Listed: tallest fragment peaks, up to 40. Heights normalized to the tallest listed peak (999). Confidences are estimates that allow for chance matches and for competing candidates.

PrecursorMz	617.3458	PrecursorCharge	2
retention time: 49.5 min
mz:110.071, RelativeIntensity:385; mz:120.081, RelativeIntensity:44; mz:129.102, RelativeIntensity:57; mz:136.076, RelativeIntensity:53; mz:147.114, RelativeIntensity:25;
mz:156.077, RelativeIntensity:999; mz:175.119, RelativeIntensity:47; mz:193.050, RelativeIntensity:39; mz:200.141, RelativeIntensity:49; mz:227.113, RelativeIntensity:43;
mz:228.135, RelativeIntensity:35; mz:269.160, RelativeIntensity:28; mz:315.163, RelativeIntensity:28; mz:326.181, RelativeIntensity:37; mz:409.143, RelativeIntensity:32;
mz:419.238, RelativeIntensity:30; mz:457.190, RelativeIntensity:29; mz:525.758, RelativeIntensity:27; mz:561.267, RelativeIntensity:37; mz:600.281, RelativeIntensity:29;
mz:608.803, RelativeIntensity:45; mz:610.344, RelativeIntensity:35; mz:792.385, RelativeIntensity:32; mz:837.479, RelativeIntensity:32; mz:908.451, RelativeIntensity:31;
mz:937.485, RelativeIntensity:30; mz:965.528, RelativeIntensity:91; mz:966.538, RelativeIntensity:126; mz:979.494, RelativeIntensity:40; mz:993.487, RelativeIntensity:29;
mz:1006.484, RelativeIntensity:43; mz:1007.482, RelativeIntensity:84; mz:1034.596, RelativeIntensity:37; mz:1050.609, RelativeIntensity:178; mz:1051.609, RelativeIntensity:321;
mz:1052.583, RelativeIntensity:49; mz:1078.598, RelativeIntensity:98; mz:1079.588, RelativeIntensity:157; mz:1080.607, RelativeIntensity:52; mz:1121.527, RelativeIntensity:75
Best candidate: RPAVWLNAGIH 0.99
Theoretical neutral mass: 1232.6778 Da | Matched intensity: 47% | Taxon: Homo sapiens | Neutral mass: 1232.677 Da
Peak labels: y1 +H 156.077, y2 +I 269.160, y3 +G 326.181, b5 610.344, b7 +LN 837.479, b7 2+ 419.238, b9 +AG 965.528, internal LN-CO 200.141, internal LN 228.135, immonium H 110.071

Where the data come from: The sample under study is from Homo sapiens. Proteolysis: trypsin. Which instrument and fragmentation? Orbitrap Exploris 480 and HCD.